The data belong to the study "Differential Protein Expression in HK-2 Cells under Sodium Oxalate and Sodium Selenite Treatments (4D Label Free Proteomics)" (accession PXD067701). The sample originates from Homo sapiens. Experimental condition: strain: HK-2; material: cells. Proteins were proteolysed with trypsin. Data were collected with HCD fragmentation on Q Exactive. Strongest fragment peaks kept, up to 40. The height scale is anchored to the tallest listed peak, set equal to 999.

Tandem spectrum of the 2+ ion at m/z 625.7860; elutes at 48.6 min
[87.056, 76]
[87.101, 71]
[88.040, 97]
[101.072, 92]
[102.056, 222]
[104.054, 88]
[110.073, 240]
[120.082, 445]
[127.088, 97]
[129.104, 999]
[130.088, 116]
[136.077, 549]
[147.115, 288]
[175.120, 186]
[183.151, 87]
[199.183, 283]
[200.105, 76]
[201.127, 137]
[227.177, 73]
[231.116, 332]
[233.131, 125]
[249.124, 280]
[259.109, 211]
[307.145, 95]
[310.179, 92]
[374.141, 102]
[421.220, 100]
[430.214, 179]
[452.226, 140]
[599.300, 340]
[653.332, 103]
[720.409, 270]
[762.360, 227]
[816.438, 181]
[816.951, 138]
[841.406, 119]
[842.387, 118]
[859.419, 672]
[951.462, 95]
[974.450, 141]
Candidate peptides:
1. EFDPYFNYR - secure, 99%
Molecular formula: C60H75N13O17
Intensity explained: 48%
Backbone bonds with an ion: 6 of 8
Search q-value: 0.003
Source protein: Dolichyl-diphosphooligosaccharide--protein glycosyltransferase subunit STT3A (STT3A, P46977)
Explained peaks:
  87.06 Imm-N
  88.04 Imm-D
  102.06 a1
  120.08 Imm-F
  136.08 Imm-Y
  175.12 y1
  249.12 a2
  259.11 b2-H2O
  374.14 b3-H2O
  430.21 y6++
  452.23 y3
  599.30 y4
  762.36 y5
  842.39 y6-NH3
  859.42 y6
  974.45 y7